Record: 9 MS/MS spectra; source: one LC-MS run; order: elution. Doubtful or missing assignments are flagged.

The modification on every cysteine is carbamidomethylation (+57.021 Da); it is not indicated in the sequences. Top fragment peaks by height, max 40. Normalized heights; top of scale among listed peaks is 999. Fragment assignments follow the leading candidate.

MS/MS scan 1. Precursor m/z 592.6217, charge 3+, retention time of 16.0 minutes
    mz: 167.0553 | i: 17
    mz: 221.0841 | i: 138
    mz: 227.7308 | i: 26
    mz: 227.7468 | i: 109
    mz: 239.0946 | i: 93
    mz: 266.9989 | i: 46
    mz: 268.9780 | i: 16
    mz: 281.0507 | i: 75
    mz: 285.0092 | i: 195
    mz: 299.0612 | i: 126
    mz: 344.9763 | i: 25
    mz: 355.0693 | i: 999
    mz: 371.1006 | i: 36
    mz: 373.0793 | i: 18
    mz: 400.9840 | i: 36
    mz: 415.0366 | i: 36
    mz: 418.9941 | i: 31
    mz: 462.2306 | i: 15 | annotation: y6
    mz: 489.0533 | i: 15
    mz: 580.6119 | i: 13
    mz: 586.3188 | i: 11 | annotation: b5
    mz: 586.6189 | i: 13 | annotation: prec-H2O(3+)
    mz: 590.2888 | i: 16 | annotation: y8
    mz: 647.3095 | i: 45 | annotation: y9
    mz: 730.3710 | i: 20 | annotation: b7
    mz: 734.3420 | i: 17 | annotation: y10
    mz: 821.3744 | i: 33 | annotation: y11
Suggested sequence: KESQLSGPQSSGGASGGGGK
P(correct): 90%
Runners-up: none in contention
Mods: none
Explained intensity: 8%
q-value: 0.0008
Precursor neutral mass: 1774.843 Da
Order not shown by the fragments: K1-L5, S6-G7, P8-Q9, G13-A14, S15-K20

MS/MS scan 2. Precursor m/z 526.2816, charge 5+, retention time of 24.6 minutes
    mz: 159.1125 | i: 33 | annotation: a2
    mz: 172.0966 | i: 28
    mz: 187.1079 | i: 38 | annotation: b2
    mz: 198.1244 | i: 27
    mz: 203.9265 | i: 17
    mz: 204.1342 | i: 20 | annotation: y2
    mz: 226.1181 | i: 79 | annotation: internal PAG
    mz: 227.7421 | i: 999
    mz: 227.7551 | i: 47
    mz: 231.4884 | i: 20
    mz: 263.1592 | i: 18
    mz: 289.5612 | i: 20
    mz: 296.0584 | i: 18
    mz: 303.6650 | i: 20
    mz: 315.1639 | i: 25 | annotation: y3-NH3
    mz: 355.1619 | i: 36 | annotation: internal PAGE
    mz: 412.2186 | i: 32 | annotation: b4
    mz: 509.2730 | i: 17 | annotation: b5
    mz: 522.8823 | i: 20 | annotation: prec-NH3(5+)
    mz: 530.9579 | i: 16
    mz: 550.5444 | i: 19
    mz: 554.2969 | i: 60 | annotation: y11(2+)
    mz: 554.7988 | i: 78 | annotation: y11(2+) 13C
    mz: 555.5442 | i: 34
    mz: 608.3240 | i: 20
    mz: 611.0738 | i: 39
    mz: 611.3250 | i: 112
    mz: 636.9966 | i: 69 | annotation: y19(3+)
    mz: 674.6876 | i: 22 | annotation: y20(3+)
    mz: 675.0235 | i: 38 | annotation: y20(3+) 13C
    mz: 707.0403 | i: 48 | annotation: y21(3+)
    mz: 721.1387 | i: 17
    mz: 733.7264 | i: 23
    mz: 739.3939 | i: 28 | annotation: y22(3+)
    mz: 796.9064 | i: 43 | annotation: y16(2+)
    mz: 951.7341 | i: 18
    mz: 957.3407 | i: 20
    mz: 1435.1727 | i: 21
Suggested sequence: VSPQPPLSTKPSTAEPRPPAGEAQGK
P(correct): 90%
Runners-up: none in contention
Mods: none
Explained intensity: 31%
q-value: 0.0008
Precursor neutral mass: 2626.372 Da
Order not shown by the fragments: V1-S2, P3-Q4, S8-K10, P11-E15, P16-Q24, G25-K26

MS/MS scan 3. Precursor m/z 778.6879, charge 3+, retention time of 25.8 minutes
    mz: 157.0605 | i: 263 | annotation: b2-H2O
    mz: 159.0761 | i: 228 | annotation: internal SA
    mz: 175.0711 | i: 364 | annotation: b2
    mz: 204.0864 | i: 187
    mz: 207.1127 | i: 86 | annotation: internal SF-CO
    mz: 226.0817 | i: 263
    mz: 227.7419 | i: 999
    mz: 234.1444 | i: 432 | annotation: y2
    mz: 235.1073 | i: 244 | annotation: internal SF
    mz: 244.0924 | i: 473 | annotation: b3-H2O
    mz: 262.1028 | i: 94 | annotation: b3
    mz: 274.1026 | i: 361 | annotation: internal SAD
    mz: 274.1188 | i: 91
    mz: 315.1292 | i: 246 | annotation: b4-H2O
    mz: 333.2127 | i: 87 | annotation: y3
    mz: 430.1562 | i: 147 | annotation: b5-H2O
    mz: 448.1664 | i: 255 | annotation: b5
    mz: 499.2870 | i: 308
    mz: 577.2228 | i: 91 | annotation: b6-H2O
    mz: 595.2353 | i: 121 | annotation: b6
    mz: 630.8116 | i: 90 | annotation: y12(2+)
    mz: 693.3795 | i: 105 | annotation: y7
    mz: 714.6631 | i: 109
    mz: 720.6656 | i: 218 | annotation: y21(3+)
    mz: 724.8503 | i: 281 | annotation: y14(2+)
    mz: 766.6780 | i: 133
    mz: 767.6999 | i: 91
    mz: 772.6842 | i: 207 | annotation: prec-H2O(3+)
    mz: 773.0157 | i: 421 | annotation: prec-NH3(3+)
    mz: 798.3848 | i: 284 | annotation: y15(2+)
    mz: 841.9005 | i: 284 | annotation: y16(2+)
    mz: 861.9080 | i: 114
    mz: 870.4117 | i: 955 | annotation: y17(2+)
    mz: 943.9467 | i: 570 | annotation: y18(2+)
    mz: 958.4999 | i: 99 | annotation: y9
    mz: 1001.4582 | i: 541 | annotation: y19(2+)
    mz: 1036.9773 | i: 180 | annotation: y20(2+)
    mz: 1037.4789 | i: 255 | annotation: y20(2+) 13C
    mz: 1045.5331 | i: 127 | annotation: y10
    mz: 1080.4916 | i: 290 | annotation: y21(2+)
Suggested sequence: SSSADFGSFSTSQSHQTASTVSK
P(correct): 99%
Runners-up: none in contention
Mods: none
Explained intensity: 79%
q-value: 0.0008
Precursor neutral mass: 2333.042 Da
Order not shown by the fragments: S10-T11, S12-Q13, H15-Q16, T17-T20, S22-K23

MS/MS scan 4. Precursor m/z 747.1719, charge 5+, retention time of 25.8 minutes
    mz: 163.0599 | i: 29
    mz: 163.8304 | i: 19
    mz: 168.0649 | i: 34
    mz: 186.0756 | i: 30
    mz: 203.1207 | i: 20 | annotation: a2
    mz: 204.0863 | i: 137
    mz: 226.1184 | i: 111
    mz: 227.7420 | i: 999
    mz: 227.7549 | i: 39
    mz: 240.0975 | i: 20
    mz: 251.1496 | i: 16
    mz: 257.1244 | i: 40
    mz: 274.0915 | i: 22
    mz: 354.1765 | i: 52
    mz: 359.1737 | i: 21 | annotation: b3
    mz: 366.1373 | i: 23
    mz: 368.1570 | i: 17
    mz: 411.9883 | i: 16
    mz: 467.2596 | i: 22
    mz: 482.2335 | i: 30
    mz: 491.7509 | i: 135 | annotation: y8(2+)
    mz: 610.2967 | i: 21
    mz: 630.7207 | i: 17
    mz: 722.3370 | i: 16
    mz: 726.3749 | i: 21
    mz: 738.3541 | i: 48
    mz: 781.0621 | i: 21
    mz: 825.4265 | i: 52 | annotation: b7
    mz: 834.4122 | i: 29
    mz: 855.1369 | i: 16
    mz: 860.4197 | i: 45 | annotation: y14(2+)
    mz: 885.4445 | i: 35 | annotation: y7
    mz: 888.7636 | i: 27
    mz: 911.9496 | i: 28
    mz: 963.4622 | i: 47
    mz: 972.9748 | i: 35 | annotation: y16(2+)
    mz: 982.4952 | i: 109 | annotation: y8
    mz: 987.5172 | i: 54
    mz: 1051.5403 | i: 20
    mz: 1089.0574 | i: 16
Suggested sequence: VMQPQLQPQPQQQQQPQPQQQQQPPQQEQQK
P(correct): 60%
Runners-up: none in contention
Precursor neutral mass: 3730.823 Da

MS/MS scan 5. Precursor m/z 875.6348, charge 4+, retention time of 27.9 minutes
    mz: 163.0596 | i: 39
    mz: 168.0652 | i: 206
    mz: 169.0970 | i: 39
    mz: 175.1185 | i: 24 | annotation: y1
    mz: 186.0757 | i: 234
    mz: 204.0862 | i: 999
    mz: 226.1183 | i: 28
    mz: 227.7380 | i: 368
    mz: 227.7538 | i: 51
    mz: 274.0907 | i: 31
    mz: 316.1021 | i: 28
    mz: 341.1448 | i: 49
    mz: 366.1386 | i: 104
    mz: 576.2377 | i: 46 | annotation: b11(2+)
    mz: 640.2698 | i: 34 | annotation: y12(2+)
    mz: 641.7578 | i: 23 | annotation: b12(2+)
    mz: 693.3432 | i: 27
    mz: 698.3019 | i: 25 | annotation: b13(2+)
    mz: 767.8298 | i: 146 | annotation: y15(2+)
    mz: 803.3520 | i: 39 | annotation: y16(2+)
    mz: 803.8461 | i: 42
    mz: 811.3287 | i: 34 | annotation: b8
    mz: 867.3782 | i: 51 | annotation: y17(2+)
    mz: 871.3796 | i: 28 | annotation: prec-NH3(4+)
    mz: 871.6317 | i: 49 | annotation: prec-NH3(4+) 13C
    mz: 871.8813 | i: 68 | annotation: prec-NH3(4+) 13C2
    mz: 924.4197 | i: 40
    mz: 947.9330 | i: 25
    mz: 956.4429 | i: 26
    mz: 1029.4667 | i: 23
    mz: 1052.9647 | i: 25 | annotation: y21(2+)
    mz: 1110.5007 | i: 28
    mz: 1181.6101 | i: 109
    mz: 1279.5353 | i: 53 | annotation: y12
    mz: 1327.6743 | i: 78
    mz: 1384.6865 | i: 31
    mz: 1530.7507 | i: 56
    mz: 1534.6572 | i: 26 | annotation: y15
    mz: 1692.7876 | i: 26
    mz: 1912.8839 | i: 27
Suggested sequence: ANGHSTDQPQDMLGNSLQAPASPSSSTSSHCSSR
P(correct): 90%
Runners-up: none in contention
Mods: only the fixed ones
Explained intensity: 20%
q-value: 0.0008
Precursor neutral mass: 3498.510 Da
Order not shown by the fragments: A1-Q8, P9-D11, G14-L17, P20-S22, P23-S33

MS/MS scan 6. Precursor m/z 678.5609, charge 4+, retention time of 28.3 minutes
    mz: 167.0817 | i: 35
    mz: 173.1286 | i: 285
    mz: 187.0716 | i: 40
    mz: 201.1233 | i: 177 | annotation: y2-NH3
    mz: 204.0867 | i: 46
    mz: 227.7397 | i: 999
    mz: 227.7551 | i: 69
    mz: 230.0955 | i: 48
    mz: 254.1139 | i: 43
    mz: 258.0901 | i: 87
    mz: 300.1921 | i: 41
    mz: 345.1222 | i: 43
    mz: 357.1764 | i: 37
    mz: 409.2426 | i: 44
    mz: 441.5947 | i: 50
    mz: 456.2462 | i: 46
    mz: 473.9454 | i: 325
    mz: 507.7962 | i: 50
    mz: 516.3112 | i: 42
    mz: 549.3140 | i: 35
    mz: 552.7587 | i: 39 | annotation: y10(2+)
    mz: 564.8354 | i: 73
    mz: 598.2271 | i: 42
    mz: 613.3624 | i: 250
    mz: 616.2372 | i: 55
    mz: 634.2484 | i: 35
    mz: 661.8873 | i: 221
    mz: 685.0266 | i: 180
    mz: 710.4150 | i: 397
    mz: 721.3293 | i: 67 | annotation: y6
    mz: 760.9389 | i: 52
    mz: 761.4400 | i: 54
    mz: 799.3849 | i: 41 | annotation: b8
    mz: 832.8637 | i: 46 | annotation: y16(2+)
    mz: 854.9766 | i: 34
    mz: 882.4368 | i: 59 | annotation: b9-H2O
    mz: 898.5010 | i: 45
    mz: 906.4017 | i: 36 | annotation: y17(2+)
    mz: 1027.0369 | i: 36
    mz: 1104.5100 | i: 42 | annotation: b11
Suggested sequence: QSPQSASLTFGEGTESPSAQSCQQAK
P(correct): 60%
Runners-up: none in contention
Precursor neutral mass: 2710.214 Da

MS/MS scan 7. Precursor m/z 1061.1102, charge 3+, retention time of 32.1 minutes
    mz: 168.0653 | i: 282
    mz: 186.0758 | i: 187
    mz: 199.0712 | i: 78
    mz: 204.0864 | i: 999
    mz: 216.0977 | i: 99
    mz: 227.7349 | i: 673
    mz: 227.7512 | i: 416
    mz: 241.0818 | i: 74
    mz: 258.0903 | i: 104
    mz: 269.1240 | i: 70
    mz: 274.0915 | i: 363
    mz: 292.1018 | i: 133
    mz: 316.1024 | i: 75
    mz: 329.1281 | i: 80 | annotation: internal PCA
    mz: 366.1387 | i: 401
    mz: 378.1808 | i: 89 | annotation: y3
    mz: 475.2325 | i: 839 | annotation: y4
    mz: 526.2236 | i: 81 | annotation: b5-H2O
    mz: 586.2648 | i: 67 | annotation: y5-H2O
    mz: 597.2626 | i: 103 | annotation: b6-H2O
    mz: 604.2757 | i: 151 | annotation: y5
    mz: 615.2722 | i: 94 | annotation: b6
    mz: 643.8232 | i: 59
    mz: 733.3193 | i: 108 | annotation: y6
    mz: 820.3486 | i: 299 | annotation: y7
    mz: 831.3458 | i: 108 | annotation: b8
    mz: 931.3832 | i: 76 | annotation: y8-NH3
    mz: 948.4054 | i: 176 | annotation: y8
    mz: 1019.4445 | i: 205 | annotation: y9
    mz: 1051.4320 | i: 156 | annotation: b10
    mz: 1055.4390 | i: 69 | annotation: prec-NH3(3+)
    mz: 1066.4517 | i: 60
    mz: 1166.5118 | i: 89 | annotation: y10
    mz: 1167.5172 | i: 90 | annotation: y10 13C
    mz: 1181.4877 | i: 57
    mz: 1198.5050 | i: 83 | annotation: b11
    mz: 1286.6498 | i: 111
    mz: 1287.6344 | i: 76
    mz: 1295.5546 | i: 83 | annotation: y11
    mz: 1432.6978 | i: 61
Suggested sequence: EGTQQASEGYFSQSQEEEFAQSEEPCAK
P(correct): 90%
Runners-up: none in contention
Mods: only the fixed ones
Explained intensity: 41%
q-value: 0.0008
Precursor neutral mass: 3180.309 Da
Order not shown by the fragments: E1-A6, S7-E8, G9-Y10, S12-E17, C26-K28

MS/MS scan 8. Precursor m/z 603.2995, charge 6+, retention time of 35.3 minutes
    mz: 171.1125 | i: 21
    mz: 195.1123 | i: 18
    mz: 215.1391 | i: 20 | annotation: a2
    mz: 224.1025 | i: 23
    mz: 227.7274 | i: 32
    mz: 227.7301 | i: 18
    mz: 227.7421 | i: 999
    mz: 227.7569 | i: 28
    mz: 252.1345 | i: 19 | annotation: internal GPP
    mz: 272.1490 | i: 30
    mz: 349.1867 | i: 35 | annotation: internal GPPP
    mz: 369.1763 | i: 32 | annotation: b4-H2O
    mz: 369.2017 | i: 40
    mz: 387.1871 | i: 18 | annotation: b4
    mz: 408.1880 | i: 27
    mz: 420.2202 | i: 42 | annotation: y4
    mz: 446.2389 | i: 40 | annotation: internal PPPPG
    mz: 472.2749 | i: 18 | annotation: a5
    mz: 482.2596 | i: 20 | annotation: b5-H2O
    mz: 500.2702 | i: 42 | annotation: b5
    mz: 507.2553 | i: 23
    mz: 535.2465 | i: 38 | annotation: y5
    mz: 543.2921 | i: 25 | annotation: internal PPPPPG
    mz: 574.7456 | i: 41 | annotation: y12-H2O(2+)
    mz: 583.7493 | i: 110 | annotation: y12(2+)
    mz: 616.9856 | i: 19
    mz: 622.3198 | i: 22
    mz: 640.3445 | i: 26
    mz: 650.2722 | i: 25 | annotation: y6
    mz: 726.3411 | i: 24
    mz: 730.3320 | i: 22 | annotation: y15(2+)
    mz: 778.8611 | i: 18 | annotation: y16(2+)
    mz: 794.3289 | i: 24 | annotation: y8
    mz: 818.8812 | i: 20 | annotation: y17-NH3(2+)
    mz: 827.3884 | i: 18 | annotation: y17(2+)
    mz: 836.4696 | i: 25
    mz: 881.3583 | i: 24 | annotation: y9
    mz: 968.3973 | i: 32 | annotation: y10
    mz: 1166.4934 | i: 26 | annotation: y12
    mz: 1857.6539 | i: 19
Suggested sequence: ELSGLPSGPSVGSGPPPPPPGPPPPPVPTSSGSDDSASR
P(correct): 90%
Runners-up: none in contention
Mods: none
Explained intensity: 34%
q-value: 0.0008
Precursor neutral mass: 3613.753 Da
Order not shown by the fragments: E1-G4, P6-P22, P25-V27, P28-T29, G32-S33, S36-R39

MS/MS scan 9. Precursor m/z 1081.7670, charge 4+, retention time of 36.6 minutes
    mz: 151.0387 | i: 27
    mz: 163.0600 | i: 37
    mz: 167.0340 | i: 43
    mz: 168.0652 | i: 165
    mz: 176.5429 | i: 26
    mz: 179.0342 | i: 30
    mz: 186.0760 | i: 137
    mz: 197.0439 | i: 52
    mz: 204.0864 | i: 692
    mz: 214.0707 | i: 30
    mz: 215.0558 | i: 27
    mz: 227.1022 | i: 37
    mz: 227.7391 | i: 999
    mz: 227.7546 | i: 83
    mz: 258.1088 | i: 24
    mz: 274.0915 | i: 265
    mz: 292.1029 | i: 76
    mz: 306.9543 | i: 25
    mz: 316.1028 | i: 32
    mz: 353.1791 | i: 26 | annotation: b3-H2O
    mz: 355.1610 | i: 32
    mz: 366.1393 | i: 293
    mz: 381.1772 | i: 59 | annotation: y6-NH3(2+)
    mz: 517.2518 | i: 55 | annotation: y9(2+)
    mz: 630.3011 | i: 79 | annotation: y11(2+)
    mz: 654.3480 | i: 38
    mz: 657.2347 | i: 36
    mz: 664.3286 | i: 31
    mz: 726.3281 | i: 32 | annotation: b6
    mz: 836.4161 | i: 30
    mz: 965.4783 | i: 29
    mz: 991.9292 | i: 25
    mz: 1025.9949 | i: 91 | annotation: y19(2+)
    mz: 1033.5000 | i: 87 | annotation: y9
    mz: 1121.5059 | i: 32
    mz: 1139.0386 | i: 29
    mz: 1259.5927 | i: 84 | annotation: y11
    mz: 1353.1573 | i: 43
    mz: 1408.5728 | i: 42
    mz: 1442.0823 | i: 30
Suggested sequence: EIQEPEPQEPDSQLPLVSQEPGPEPVSQPEPGTQETLCK
P(correct): 60%
Runners-up: none in contention
Precursor neutral mass: 4323.039 Da

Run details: Cleaved with trypsin. The spectra were recorded with HCD fragmentation.